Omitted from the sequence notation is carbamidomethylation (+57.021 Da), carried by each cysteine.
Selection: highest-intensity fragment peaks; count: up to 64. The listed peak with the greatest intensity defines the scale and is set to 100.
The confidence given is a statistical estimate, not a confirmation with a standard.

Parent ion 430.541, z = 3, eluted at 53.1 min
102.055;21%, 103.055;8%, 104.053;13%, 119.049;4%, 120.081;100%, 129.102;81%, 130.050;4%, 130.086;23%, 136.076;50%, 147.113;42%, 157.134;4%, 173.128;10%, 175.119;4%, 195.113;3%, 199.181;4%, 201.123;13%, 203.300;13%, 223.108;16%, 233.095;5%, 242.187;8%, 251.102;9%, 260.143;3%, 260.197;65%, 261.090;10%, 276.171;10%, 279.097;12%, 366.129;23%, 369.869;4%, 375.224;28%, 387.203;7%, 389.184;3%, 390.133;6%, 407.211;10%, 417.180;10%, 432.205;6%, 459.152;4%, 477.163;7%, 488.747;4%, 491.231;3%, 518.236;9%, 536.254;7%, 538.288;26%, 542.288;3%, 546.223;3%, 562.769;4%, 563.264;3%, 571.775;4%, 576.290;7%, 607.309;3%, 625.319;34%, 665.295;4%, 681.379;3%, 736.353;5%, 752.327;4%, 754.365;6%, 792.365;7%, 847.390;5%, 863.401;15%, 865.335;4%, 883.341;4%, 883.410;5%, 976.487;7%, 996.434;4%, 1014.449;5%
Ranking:
1. FKMEESYDLK (99%)
Modifications: none | Molecular formula: C58H88N12O19S | Backbone bonds with an ion: 9 of 9 | Taxon: Homo sapiens | Observed mass: 1288.601 Da | Residues whose order the peaks leave open: none
Marked peaks:
immonium E: 102.055
immonium M: 104.053
immonium F: 120.081
y1-H2O: 129.102
y1-NH3: 130.086
immonium Y: 136.076
y1: 147.113
int(SY-CO): 223.108
int(ME-CO): 233.095
y2-H2O: 242.187
int(SY): 251.102
int(KM): 260.143
y2: 260.197
int(ME): 261.090
b2: 276.171
int(YD): 279.097
int(SYD): 366.129
y3: 375.224
int(KME): 389.184
int(MEE): 390.133
b3: 407.211
int(MEES): 477.163
b4: 536.254
y4: 538.288
y9-H2O^2: 562.769
y9-NH3^2: 563.264
y9^2: 571.775
y5-H2O: 607.309
y5: 625.319
b5: 665.295
y6-H2O: 736.353
b6: 752.327
y6: 754.365
y7: 883.410
y8-H2O: 996.434
y8: 1014.449

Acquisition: Biological source: Homo sapiens. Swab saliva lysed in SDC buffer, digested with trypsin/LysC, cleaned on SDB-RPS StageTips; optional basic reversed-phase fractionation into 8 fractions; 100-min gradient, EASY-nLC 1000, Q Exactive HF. Recorded for this sample: material: saliva; clinical group: healthy. The enzyme used for digestion was trypsin. Precursors were fragmented using HCD.